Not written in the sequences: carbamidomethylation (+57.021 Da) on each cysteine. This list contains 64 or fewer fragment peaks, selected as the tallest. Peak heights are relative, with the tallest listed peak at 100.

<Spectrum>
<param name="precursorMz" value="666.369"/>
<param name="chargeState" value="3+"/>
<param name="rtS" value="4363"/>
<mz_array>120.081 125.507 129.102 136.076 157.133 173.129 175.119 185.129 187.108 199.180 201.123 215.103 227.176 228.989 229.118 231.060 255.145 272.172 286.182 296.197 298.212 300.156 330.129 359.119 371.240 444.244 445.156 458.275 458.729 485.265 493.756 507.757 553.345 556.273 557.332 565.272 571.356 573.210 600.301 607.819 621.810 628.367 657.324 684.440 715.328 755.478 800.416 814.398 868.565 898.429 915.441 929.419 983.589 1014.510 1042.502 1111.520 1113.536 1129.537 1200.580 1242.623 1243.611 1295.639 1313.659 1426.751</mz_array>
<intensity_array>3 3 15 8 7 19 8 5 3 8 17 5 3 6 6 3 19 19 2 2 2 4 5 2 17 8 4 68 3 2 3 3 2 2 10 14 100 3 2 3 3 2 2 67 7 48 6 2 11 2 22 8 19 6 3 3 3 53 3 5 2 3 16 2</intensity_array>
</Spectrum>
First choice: SLKDIQDDVDLAIISVPR
Estimated confidence: 99%
Alternatives: none found
Formula: C87H149N23O30; Bonds covered: 14 of 17; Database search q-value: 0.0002
Assignments:
571.356 → y5
458.275 → y4
684.440 → y6
1129.537 → b10
755.478 → y7
915.441 → b8
255.145 → y2-17
272.172 → y2
983.589 → y9
173.129 → a2
371.240 → y3
201.123 → b2
1313.659 → b12
565.272 → b10^2+
868.565 → y8
557.332 → b5
199.180 → internal II-28
444.244 → b4
175.119 → y1
157.133 → internal LA-28
229.118 → internal DI
800.416 → b7
1014.510 → b9
185.129 → internal LA
1242.623 → b11
330.129 → internal DDV
215.103 → internal DV
300.156 → internal DLA
445.156 → internal DDVD
227.176 → internal II
187.108 → internal SV
621.810 → b11^2+
231.060 → internal DD
1111.520 → b10-18
1295.639 → b12-18
507.757 → b9^2+
1426.751 → b13
359.119 → internal QDD
286.182 → y5^2+
556.273 → b10-18^2+
298.212 → internal LAI
553.345 → y5-18

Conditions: Conditions of this sample: organism: Metallosphaera javensis and Candidatus Micrarchaeota ARM-1; material: whole cells; treatment: co-culture with symbiont ARM-1. Proteins were proteolysed with trypsin. Spectra from Orbitrap Exploris 480, fragmentation method HCD.